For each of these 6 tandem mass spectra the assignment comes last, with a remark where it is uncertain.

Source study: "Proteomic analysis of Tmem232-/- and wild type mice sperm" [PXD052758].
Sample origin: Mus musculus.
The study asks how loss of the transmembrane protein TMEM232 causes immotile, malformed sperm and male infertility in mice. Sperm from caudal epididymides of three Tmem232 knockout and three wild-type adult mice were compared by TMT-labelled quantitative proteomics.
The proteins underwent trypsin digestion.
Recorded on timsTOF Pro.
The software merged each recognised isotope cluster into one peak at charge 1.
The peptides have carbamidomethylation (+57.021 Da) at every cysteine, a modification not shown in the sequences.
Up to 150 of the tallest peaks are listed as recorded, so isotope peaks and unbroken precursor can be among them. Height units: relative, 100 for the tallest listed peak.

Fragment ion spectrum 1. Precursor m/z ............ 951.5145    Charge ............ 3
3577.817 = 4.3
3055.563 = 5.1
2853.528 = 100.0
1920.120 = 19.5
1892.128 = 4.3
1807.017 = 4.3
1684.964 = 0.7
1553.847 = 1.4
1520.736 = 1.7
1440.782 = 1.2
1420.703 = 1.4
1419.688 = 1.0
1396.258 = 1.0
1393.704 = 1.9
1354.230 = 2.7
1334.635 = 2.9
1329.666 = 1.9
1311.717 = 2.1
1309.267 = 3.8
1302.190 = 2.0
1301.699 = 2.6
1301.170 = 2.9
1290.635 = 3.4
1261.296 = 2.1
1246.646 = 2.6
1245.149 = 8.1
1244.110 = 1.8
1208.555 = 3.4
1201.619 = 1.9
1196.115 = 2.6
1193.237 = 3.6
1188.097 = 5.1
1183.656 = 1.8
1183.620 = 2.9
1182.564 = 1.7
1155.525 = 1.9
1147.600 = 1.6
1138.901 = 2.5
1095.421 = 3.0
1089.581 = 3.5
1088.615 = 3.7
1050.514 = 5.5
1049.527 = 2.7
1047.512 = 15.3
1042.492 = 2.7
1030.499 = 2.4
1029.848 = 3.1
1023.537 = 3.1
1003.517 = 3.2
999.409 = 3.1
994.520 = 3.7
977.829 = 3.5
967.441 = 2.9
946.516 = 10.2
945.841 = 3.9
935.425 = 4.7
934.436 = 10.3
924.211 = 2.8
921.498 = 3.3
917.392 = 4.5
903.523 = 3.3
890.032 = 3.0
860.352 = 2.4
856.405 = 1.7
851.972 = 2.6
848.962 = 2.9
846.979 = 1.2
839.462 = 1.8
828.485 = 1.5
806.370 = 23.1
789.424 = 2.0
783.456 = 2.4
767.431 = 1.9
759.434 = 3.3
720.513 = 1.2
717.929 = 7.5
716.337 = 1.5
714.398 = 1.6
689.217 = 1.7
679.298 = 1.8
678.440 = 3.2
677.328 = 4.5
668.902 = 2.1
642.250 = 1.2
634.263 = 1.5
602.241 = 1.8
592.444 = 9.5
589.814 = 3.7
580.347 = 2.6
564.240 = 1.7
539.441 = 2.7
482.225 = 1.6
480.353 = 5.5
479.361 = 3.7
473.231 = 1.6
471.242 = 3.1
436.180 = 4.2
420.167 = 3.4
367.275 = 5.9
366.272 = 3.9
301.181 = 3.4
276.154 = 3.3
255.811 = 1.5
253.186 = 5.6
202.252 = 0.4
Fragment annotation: y2 +EK 276.154 | y3 +C 436.180 | y4 +Q 564.240 | y5 +I 677.328 | y6 +E 806.370 | y7 +Q 934.436 | y8 +L 1047.512 | y20^2 1244.110 | b2 +[+26.0157]-LL 253.186 | b3 +L 366.272 | b4 +L 479.361 | b5 +L 592.444 | b6 +Q 720.513 | b12^2 717.929 | b14^2 +EE 846.979 | b15^2 +L 903.523 | b18^2 +LQE 1088.615 | y7-NH3 917.392 | y8-NH3 1030.499 | precursor-NH3^3 945.841 | internal VEEL 471.242
ID: [+26.0157]-LLLLLQDKDKEVEELLQEIQCEK
Certainty: leaning
Competing matches: nothing close
Precursor neutral mass: 2851.522 Da

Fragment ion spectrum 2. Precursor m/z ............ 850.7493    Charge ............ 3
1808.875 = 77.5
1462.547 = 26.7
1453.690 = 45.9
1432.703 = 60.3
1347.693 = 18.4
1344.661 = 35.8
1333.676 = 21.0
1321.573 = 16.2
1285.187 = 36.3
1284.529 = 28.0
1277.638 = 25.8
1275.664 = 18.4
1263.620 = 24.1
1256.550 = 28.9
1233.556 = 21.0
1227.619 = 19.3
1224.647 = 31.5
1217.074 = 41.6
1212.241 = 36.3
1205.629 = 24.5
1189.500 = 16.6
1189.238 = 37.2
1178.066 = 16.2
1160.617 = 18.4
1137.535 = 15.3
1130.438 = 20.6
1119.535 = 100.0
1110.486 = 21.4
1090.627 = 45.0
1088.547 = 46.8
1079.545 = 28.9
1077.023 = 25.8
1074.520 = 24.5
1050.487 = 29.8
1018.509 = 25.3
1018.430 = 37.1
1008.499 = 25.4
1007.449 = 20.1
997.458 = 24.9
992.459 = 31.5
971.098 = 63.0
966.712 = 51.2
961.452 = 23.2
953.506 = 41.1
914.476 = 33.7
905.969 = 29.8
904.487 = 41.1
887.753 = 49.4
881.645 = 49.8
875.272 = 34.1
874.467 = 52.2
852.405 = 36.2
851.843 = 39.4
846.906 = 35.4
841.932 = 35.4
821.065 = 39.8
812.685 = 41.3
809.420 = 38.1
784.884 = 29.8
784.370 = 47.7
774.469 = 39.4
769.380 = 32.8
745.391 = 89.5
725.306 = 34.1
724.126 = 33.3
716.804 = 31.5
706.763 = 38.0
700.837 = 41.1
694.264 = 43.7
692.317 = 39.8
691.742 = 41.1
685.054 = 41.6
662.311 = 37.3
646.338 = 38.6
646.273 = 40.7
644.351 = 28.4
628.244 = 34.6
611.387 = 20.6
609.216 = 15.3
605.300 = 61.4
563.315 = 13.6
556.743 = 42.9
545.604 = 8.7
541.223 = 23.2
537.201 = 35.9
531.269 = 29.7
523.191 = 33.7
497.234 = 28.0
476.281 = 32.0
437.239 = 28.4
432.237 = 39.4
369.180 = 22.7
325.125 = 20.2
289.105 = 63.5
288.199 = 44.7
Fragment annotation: y5 531.269 | y6 +I 644.351 | y7 +T 745.391 | y8^2 +Q 437.239 | y19^2 1018.509 | y21^2 +SD 1119.535 | b9 1007.449 | b12 +PCG 1321.573 | b5-H2O 497.234
ID: AQLSDDLEIPCGVSAVQTIAPMGR with a sodium ion in place of a proton (+21.982 Da) (unlocalised)
Certainty: tentative
Competing matches: nothing close
Precursor neutral mass: 2549.226 Da

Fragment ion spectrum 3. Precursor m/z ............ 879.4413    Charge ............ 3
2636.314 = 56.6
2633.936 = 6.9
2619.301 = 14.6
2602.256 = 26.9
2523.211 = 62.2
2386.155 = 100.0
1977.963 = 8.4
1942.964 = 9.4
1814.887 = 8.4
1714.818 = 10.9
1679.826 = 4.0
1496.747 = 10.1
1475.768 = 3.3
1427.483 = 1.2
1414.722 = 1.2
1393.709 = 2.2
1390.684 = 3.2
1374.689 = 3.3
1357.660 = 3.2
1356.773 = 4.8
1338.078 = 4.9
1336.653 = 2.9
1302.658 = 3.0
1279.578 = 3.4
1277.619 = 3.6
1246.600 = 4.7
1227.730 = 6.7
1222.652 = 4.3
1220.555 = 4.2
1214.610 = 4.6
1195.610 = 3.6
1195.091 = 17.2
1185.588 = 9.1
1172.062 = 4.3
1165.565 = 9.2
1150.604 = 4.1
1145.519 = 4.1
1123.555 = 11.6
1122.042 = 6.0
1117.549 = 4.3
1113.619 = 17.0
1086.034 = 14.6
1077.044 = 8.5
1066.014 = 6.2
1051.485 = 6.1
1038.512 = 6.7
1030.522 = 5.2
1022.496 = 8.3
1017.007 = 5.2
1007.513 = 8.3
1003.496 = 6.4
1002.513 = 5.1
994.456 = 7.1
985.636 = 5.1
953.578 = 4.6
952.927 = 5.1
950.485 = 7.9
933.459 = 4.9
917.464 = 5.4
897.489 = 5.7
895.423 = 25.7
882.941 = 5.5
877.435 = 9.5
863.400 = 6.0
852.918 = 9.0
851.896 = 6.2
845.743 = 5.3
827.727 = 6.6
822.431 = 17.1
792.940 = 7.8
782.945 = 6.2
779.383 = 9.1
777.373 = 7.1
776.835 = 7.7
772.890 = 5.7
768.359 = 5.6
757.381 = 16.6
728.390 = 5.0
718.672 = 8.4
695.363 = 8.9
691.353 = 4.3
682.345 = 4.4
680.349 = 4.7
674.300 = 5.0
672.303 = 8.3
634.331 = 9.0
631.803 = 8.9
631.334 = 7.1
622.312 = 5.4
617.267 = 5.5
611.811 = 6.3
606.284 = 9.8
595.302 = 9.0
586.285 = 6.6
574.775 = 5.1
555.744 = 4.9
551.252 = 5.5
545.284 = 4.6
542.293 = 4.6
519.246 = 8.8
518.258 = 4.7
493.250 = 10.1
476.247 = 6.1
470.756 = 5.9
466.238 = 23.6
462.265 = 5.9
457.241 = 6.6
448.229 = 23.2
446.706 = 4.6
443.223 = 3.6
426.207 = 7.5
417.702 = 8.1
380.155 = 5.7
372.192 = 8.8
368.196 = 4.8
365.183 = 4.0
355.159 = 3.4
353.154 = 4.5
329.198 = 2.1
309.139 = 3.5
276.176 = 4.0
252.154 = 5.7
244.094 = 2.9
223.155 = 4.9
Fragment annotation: no ion series assigned
ID: no peptide assigned
Precursor neutral mass: 2635.302 Da

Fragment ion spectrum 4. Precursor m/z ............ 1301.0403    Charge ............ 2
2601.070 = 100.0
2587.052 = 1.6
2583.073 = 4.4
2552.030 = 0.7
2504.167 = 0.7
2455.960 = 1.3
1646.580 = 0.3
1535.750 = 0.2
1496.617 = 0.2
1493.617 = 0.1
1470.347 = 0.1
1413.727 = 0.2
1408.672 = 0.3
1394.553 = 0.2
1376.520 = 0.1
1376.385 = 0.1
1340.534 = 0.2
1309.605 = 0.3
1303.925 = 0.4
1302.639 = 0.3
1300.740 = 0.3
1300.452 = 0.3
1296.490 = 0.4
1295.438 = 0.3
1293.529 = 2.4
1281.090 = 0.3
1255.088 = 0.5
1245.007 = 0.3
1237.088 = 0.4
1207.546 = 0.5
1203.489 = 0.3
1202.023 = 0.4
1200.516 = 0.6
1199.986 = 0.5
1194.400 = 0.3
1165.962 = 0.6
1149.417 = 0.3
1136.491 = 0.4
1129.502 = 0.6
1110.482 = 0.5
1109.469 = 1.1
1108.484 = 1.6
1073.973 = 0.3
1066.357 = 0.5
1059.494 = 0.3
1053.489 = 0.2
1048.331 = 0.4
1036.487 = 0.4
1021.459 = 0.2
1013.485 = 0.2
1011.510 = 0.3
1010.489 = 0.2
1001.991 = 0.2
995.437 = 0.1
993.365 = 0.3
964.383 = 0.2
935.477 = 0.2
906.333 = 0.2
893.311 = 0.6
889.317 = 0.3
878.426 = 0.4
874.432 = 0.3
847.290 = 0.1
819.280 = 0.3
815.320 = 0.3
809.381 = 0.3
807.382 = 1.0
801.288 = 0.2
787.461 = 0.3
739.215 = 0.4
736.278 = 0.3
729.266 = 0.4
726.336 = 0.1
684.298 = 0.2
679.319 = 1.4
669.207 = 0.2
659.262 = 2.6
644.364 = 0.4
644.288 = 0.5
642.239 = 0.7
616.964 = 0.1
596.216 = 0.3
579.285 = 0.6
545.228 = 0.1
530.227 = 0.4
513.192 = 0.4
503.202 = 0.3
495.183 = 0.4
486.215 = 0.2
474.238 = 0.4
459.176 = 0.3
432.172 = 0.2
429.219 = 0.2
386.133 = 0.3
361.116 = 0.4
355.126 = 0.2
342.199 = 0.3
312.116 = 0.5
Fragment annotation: y6 679.319 | y7 +Q 807.382 | y8 +A 878.426 | y10 +DD 1108.484 | y11 +V 1207.546 | y22^2 1199.986 | b5 459.176 | b6 +A 530.227 | b7 +E 659.262 | b8 +C 819.280 | b9 +S 906.333 | b10 +C 1066.357 | b11 +Q 1194.400 | b13 +VT 1394.553 | b14 +V 1493.617 | b6-NH3 513.192 | b7-NH3 642.239 | b8-H2O 801.288 | b9-NH3 889.317 | b10-H2O 1048.331 | b13-H2O 1376.520 | precursor 2601.070
ID: N[+0.9840]SAGQAECSCQVTVDDAQTSENTK
Certainty: tentative
Competing matches: NSAGQ[+0.9840]AECSCQVTVDDAQTSENTK [doubtful]
These differ only in where the modification sits.
Precursor neutral mass: 2600.066 Da

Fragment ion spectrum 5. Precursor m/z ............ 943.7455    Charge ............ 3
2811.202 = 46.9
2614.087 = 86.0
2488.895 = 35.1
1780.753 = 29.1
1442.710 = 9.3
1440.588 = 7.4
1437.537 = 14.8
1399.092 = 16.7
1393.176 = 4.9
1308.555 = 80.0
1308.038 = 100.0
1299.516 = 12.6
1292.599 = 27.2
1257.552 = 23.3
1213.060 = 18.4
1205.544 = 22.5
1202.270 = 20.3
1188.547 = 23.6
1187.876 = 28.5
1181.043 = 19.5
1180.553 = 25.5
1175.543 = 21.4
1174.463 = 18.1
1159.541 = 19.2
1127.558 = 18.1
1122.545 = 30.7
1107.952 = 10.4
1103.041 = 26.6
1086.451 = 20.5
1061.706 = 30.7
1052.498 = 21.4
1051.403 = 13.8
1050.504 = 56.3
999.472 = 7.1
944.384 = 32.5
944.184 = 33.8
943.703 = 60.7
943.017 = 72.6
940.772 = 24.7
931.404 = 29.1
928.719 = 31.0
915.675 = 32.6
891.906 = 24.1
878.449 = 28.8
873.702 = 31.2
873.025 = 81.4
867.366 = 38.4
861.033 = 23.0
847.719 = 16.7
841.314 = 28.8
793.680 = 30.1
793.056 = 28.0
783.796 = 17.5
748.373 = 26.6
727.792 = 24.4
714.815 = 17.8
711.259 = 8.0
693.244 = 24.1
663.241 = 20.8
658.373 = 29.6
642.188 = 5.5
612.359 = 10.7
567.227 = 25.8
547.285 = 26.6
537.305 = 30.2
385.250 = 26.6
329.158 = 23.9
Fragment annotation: y3 +IPR 385.250 | y5 +LC 658.373 | y7 +GY 878.449 | y9 +N[+0.9840]G 1050.504 | y11 +NQ 1292.599 | y22^2 1308.038 | b19^2 1086.451 | y22-NH3^2 1299.516 | b12-NH3^2 711.259
ID: TIPEACRGDMM[+15.9949]CVNQN[+0.9840]GGYLCIPR
Certainty: tentative
Competing matches: TIPEACRGDM[+15.9949]MCVNQN[+0.9840]GGYLCIPR [doubtful]; TIP[+15.9949]EACRGDMMCVNQN[+0.9840]GGYLCIPR [doubtful]
These differ only in where the modification sits.
Precursor neutral mass: 2828.215 Da

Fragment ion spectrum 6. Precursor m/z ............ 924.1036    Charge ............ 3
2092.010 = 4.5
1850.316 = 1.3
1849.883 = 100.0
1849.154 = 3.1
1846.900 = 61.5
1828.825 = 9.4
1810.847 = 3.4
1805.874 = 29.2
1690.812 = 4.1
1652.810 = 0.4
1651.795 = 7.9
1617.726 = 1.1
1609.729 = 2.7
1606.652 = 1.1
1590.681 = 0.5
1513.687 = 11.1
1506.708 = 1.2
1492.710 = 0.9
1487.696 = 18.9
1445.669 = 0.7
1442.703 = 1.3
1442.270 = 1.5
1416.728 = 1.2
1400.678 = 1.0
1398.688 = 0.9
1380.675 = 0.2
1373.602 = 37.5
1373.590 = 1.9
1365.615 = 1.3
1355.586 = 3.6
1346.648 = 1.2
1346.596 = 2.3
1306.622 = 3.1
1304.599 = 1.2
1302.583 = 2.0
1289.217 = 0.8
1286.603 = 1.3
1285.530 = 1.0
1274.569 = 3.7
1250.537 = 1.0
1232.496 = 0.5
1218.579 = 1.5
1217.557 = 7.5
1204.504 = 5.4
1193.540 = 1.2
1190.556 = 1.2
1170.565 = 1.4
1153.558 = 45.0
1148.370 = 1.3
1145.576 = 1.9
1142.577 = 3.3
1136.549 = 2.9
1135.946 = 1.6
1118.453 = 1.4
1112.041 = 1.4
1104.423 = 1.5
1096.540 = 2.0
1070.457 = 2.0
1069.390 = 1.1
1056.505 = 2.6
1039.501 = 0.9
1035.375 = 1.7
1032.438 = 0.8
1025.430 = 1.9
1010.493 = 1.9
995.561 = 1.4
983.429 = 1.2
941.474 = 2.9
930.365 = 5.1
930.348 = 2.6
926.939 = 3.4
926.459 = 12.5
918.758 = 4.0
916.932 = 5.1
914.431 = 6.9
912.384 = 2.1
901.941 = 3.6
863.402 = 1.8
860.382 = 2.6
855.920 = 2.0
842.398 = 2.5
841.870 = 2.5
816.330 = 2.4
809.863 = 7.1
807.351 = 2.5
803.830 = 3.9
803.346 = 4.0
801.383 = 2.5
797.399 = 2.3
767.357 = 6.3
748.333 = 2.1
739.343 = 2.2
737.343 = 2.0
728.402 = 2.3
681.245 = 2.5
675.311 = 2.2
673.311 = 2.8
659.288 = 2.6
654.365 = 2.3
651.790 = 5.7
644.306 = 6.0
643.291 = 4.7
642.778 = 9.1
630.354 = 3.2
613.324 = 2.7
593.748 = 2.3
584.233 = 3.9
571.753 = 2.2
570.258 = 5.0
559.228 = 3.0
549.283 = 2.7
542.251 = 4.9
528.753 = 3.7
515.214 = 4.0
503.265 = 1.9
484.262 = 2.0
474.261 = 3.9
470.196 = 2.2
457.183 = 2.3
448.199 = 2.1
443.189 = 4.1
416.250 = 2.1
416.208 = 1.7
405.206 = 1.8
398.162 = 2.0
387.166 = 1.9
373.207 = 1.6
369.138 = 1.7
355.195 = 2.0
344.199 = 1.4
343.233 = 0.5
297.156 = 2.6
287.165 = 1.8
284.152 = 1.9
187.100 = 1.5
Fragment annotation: y9 941.474 | y10 +N[+0.9840] 1056.505 | y10^2 528.753 | y11 +P 1153.558 | y20 2092.010 | b7 816.330 | b8 +N 930.365 | b9^2 +V 515.214 | b12 +SSV 1302.583 | b12^2 651.790 | b13 +A 1373.602 | b15 +IM 1617.726 | y11-NH3 1136.549 | y13-NH3 1380.675 | b11-NH3^2 593.748 | b12-NH3 1285.530 | b12-H2O^2 642.778 | b13-H2O 1355.586 | a12 1274.569 | internal VSSV 373.207
ID: TMHGHDHNVSSVAIMPN[+0.9840]GDHIVSASR
Certainty: tentative
Competing matches: nothing close
Precursor neutral mass: 2769.289 Da